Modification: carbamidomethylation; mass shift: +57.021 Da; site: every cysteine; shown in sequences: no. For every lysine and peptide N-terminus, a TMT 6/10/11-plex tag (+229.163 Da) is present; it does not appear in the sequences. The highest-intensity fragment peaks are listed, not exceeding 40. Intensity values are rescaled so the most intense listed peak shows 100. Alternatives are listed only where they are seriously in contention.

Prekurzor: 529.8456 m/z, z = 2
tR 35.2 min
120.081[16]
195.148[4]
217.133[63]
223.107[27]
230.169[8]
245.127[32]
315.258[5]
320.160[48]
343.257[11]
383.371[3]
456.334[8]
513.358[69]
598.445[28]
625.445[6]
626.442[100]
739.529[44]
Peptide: ILGIIPFG
Certainty: 0.99
Chemical formula: C50[13C]4H88N9[15N]O11 | Calculated monoisotopic mass: 1057.6739 Da | Cleavages seen: 6 of 7 | Protein match: Toxic anion resistance protein (D0Y83_15550, A0A222ET88) | Organism: Qipengyuania flava | Termini: one end was not made by the enzyme | Residues whose order the peaks leave open: F7-G8
Annotated peaks:
120.081	F immonium
217.133	internal-PF-CO
223.107	y2
230.169	whole tag
245.127	internal-PF
315.258	a1
320.160	y3
343.257	b1
456.334	b2
513.358	b3
598.445	a4
626.442	b4
739.529	b5

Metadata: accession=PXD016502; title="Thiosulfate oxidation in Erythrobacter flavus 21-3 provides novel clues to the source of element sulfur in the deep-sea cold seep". Organism: Qipengyuania flava. Sample details: strain: 21-3; genome: CP032228; material: cells; genotype: wild type; medium: 2216E marine broth in artificial seawater. Enzyme: trypsin. The measurements used Q Exactive Plus as the mass spectrometer and HCD for fragmentation.